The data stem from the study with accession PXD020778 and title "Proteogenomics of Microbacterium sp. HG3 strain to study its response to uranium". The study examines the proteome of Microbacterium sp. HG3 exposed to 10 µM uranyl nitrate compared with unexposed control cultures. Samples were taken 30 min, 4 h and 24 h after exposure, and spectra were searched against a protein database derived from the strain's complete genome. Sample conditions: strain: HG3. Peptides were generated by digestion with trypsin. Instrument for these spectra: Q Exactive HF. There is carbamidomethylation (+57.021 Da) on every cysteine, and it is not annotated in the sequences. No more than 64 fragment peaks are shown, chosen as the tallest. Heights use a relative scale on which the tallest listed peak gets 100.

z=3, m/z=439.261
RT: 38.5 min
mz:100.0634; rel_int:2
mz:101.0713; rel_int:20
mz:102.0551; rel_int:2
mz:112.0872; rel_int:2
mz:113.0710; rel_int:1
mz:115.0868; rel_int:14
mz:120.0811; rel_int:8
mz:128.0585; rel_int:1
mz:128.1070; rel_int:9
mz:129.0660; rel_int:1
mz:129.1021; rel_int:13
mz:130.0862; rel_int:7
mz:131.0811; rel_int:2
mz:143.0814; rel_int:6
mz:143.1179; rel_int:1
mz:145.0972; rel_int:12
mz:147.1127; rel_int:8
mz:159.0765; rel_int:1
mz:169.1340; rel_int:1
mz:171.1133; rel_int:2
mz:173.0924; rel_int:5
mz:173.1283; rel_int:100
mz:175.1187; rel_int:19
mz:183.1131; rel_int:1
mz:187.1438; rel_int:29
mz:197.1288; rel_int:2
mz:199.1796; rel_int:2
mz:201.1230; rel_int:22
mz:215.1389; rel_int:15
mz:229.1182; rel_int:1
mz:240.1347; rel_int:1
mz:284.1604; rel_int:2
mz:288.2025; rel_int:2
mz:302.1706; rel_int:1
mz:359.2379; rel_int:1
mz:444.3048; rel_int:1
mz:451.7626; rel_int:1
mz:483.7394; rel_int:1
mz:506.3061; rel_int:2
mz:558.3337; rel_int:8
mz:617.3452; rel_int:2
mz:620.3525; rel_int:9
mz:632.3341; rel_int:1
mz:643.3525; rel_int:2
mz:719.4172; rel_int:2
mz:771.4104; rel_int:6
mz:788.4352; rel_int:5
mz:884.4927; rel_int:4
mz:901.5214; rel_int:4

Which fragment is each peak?
173.1283 -> a2, 187.1438 -> internal TL-CO, 201.1230 -> b2, 101.0713 -> internal GA-CO, 175.1187 -> y1, 215.1389 -> internal TL, 558.3337 -> y10++, 771.4104 -> y7-NH3, 788.4352 -> y7, 884.4927 -> y8-NH3, 901.5214 -> y8, 171.1133 -> internal LG, 112.0872 -> imm R-NH3, 284.1604 -> b3-H2O, 643.3525 -> y5-NH3, 102.0551 -> imm E, 131.0811 -> internal AS-CO, 197.1288 -> internal TL-H2O, 159.0765 -> internal AS, 302.1706 -> b3, 143.1179 -> internal LG-CO, 444.3048 -> y3, 183.1131 -> b2-H2O, 129.0660 -> internal GA

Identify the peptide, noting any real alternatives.
TVTLLGASEIRR (0.99)

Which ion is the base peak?
Ion: a2. m/z: 173.1283. Corresponds to the first 2 residues (TV), charge 1+, minus CO.

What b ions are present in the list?
b2 and b3.

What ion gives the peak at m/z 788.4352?
What appears at m/z 788.4352 is y7, namely the last 7 residues (GASEIRR), charge 1+.